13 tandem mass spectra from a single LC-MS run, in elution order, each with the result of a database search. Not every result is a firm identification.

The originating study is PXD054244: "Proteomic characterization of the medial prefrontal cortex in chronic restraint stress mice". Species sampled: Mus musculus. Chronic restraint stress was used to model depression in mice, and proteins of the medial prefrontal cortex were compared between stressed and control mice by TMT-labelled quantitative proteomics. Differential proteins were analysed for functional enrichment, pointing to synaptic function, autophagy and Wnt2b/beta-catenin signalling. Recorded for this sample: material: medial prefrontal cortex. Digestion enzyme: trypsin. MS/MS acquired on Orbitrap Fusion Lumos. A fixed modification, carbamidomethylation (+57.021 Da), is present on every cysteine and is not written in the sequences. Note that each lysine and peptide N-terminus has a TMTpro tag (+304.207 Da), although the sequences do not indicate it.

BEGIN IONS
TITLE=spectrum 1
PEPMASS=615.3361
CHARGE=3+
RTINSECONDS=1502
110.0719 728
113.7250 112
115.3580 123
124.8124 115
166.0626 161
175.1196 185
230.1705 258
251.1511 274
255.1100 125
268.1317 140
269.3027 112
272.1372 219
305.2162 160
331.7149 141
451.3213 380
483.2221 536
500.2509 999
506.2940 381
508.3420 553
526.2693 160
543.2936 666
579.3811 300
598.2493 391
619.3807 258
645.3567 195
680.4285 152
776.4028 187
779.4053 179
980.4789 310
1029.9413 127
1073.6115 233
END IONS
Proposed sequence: GGSLCSGGPSTAGK
Confidence: 0.99
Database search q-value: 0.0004
From protein: E3 ubiquitin-protein ligase UBR3 (Ubr3, Q5U430)
Fragment ions:
cleaved tag: 305.2162
y4-H2O²⁺: 331.7149
y1: 451.3213
b3: 506.2940
y2: 508.3420
y3: 579.3811
b4: 619.3807
y4: 680.4285
b5: 779.4053
b8: 980.4789

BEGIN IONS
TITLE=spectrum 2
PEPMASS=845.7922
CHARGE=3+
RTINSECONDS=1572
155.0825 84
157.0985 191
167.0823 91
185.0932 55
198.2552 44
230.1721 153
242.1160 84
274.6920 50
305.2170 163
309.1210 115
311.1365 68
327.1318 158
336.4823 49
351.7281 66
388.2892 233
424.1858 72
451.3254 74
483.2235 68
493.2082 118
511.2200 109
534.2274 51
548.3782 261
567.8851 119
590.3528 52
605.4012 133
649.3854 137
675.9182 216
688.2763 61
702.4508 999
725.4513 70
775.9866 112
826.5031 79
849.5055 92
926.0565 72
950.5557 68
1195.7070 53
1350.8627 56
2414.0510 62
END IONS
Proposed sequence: EDIPRDQDTPSQFGPPK
Confidence: 0.60
Not ruled out: EDIPRDQDTPSQFPGPK, 0.30
Fragment ions, assuming the first:
y2²⁺: 274.6920
cleaved tag: 305.2170
y4²⁺: 351.7281
y1: 451.3254
y2: 548.3782
y4: 702.4508
y5: 849.5055

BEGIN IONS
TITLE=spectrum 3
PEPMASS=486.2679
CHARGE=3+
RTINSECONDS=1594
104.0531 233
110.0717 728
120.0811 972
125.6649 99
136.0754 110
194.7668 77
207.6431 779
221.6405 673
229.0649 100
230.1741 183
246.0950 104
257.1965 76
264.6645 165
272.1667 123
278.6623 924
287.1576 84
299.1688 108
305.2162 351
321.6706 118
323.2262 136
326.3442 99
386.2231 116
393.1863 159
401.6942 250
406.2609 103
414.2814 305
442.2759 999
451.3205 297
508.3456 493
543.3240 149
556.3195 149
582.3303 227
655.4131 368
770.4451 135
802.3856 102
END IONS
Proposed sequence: HNMDFGK
Confidence: 0.99
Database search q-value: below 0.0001
From protein: C-Maf-inducing protein (Cmip, Q9D486)
Fragment ions:
immonium M: 104.0531
immonium H: 110.0717
immonium F: 120.0811
b1²⁺: 221.6405
b2²⁺: 278.6623
cleaved tag: 305.2162
b4-NH3²⁺: 393.1863
b4²⁺: 401.6942
a1: 414.2814
b1: 442.2759
y1: 451.3205
y2: 508.3456
b2: 556.3195
y3: 655.4131
y4: 770.4451
b4: 802.3856

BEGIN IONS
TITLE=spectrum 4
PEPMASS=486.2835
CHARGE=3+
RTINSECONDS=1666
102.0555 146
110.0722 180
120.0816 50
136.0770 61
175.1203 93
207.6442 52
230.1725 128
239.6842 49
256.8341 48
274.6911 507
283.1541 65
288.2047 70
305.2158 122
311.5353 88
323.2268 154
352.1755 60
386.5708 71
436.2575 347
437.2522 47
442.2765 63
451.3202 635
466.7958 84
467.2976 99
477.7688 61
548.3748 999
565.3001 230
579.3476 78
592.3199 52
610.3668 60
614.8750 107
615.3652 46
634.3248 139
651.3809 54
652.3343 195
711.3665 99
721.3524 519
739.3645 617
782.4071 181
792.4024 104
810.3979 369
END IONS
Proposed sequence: MESSAVPK
Confidence: 0.99
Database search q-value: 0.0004
From protein: Splicing factor 3B subunit 2 (Sf3b2, Q3UJB0)
Fragment ions:
immonium E: 102.0555
y2²⁺: 274.6911
cleaved tag: 305.2158
b1: 436.2575
y1: 451.3202
y2: 548.3748
b2: 565.3001
b3-H2O: 634.3248
b3: 652.3343
a4: 711.3665
b4-H2O: 721.3524
b4: 739.3645
a5: 782.4071
b5: 810.3979

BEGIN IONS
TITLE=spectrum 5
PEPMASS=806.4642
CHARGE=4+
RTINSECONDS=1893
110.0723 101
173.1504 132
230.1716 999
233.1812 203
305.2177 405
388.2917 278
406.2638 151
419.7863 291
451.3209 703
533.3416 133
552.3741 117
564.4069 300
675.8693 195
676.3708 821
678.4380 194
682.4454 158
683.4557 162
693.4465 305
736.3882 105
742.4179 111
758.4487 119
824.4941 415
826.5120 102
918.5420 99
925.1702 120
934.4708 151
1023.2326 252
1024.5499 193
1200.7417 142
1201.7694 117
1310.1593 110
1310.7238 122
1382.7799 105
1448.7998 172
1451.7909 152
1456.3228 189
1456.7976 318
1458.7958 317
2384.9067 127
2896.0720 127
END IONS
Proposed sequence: TKPEASGTENEDKVMEIK
Confidence: 0.90
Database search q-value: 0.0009
From protein: Guanylate cyclase soluble subunit alpha-2 (Gucy1a2, F8VQK3)
Fragment ions:
cleaved tag: 305.2177
b1: 406.2638
b2²⁺: 419.7863
y1: 451.3209
y2: 564.4069
y6²⁺: 678.4380
y3: 693.4465
y4: 824.4941
b12²⁺: 934.4708

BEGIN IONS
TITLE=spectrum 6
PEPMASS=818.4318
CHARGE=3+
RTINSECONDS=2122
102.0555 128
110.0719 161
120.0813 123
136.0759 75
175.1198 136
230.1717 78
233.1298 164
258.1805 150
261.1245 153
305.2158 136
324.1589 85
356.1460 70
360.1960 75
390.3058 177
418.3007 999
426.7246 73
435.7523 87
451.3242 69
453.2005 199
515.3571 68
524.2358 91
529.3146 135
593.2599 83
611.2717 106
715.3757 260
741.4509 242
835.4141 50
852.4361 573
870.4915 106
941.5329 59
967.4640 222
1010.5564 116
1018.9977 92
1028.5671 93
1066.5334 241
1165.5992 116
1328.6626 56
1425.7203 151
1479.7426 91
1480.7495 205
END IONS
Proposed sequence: LPPEEASPYVVDHGESGPLR
Confidence: 0.99
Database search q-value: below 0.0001
From protein: SEC24 homolog C, COPII coat complex component (Sec24c, G3X972)
Fragment ions:
immonium E: 102.0555
immonium H: 110.0719
immonium Y: 136.0759
y1: 175.1198
internal-PY-CO: 233.1298
internal-PY: 261.1245
cleaved tag: 305.2158
internal-PPE: 324.1589
internal-PEE: 356.1460
internal-PYV: 360.1960
a1: 390.3058
b1: 418.3007
y8²⁺: 426.7246
internal-PPEE: 453.2005
b2: 515.3571
internal-PPEEA: 524.2358
y5: 529.3146
internal-PPEEAS: 611.2717
y7: 715.3757
b4: 741.4509
y8-NH3: 835.4141
y8: 852.4361
b5: 870.4915
b6: 941.5329
y9: 967.4640
b7-H2O: 1010.5564
b7: 1028.5671
y10: 1066.5334
y11: 1165.5992
y12: 1328.6626
y13: 1425.7203

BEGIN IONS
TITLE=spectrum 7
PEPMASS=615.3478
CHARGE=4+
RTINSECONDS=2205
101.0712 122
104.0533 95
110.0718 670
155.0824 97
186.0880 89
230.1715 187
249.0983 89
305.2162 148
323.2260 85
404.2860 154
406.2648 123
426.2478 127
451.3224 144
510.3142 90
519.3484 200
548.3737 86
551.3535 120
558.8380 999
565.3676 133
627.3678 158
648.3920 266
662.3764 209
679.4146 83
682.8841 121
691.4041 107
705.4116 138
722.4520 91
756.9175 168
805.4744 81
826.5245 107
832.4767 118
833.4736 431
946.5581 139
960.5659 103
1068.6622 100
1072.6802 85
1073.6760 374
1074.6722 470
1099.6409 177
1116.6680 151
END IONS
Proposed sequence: TLEGQLMQHPGLGIPRPGPR
Confidence: 0.99
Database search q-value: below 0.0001
From protein: Unconventional myosin-XVIIIa (Myo18a, Q9JMH9)
Fragment ions:
immonium Q: 101.0712
immonium M: 104.0533
immonium H: 110.0718
internal-PG: 155.0824
internal-GQ: 186.0880
cleaved tag: 305.2162
b1: 406.2648
y4: 426.2478
y10²⁺: 510.3142
b2: 519.3484
y11²⁺: 558.8380
y12²⁺: 627.3678
b3: 648.3920
y6-NH3: 662.3764
y13-NH3²⁺: 682.8841
y13²⁺: 691.4041
b4: 705.4116
y14²⁺: 756.9175
a5: 805.4744
y8-NH3: 832.4767
b5: 833.4736
b6: 946.5581
y11-NH3: 1099.6409
y11: 1116.6680

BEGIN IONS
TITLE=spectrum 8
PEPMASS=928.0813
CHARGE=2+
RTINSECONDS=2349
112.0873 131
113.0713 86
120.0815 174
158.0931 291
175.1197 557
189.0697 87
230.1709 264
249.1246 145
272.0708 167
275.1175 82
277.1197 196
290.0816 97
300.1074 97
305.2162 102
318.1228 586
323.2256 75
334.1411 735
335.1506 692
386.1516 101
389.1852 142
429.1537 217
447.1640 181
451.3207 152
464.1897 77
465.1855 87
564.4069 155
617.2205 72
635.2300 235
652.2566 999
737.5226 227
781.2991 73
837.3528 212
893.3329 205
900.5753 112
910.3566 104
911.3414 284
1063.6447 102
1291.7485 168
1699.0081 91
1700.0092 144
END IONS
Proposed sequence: KYYLDLK
Confidence: 0.90
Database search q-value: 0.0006
Fragment ions:
cleaved tag: 305.2162
y1: 451.3207
y2: 564.4069
b1: 737.5226
b2: 900.5753
b3: 1063.6447
b5: 1291.7485

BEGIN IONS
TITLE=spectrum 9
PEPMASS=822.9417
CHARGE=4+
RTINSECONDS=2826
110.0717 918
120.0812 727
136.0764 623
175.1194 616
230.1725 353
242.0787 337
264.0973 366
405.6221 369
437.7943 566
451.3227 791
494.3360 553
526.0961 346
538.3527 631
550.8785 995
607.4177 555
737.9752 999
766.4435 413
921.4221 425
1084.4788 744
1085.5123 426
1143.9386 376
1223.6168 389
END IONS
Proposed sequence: KHLLIFNLSDGDSGVYQCLSEER
Confidence: 0.90
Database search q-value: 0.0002
From protein: Semaphorin-4D (Sema4d, O09126)
Fragment ions:
immonium H: 110.0717
immonium F: 120.0812
immonium Y: 136.0764
y1: 175.1194
b2²⁺: 437.7943
b3²⁺: 494.3360
b4²⁺: 550.8785
b5²⁺: 607.4177
b7²⁺: 737.9752
y7: 921.4221
y8: 1084.4788

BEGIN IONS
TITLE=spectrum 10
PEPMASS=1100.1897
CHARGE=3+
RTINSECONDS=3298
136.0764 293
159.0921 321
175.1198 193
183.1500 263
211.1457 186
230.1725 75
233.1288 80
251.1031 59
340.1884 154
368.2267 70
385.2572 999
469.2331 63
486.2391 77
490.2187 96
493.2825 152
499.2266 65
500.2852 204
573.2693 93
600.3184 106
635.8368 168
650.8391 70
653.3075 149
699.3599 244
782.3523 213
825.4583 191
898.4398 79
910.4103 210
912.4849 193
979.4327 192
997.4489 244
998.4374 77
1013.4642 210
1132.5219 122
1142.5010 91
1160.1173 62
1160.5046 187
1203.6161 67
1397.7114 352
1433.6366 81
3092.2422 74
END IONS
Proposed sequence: GMCEQSYWSPLEEPPYQSPLDDPLR
Confidence: 0.99
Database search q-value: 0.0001
From protein: Tetratricopeptide repeat protein 7B (Ttc7b, E9Q6P5)
Fragment ions:
immonium Y: 136.0764
immonium W: 159.0921
y1: 175.1198
internal-PL-CO: 183.1500
internal-PL: 211.1457
internal-SY: 251.1031
internal-PLE: 340.1884
y3-NH3: 368.2267
y3: 385.2572
internal-PLEE: 469.2331
internal-PPYQ: 486.2391
b2: 493.2825
y4: 500.2852
internal-PPYQS: 573.2693
y11²⁺: 650.8391
b3: 653.3075
y12²⁺: 699.3599
b4: 782.3523
y7: 825.4583
b5: 910.4103
y8: 912.4849
b6-H2O: 979.4327
b6: 997.4489
b7-H2O: 1142.5010
b7: 1160.5046
y10: 1203.6161
y12: 1397.7114
b9: 1433.6366

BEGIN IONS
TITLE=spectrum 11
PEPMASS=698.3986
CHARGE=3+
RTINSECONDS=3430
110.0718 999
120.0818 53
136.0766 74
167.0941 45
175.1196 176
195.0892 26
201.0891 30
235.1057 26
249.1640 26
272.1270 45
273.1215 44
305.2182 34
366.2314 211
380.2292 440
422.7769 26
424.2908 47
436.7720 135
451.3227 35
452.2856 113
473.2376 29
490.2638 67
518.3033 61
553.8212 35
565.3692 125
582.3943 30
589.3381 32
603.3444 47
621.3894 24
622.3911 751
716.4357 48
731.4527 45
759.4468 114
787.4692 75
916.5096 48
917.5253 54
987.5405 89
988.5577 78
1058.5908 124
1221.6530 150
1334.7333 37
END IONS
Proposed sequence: FLGHLYAAEALISLDR
Confidence: 0.99
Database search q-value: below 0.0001
From protein: CCR4-NOT transcription complex subunit 10 (Cnot10, Q8BH15)
Fragment ions:
immonium H: 110.0718
immonium F: 120.0818
immonium Y: 136.0766
internal-GH-CO: 167.0941
y1: 175.1196
internal-GH: 195.0892
internal-AE: 201.0891
internal-AAE: 272.1270
y2-NH3: 273.1215
cleaved tag: 305.2182
b4²⁺: 380.2292
a1: 424.2908
b5²⁺: 436.7720
b1: 452.2856
y4-NH3: 473.2376
y4: 490.2638
b6²⁺: 518.3033
b7²⁺: 553.8212
b2: 565.3692
b8²⁺: 589.3381
y5: 603.3444
b3: 622.3911
y6: 716.4357
a4: 731.4527
b4: 759.4468
y7: 787.4692
y8: 916.5096
y9: 987.5405
y10: 1058.5908
y11: 1221.6530
y12: 1334.7333

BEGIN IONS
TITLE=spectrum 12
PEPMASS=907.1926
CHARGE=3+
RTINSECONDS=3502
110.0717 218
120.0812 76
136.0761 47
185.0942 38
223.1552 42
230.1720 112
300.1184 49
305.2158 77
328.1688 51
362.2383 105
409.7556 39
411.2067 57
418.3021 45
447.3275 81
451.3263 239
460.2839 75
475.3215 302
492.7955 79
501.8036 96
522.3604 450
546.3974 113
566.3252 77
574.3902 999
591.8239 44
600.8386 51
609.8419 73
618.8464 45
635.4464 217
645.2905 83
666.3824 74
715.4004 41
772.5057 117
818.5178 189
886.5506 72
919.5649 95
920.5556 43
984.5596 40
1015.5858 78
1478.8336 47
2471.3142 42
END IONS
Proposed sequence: GLVPFTTESLELIENHIAK
Confidence: 0.99
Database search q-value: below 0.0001
Fragment ions:
immonium H: 110.0717
immonium F: 120.0812
cleaved tag: 305.2158
b1: 362.2383
a2: 447.3275
y1: 451.3263
b2: 475.3215
y2: 522.3604
a3: 546.3974
b3: 574.3902
y3: 635.4464
y4: 772.5057
b5: 818.5178
y5: 886.5506
b6: 919.5649
y6: 1015.5858
b11: 1478.8336

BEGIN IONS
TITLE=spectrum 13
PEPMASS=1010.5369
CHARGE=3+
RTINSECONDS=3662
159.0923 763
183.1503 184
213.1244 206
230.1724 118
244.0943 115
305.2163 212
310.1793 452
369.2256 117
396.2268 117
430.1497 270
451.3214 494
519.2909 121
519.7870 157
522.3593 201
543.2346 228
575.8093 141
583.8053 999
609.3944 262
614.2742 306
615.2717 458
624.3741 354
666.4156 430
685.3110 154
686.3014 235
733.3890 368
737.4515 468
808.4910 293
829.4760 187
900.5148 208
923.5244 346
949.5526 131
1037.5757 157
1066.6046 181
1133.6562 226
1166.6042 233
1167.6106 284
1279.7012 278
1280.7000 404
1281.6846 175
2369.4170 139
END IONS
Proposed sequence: ATFIADNELWVVTSFMAYGSAK
Confidence: 0.99
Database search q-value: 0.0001
From protein: STE20-related kinase adapter protein alpha (Strada, Q3UUJ4)
Fragment ions:
immonium W: 159.0923
internal-NE: 244.0943
cleaved tag: 305.2163
y1: 451.3214
y2: 522.3593
y3: 609.3944
b3: 624.3741
y4: 666.4156
y11²⁺: 733.3890
b4: 737.4515
b5: 808.4910
y5: 829.4760
y6: 900.5148
b6: 923.5244
b7: 1037.5757
b8: 1166.6042
b8 isotope: 1167.6106
b9: 1279.7012
b9 isotope: 1280.7000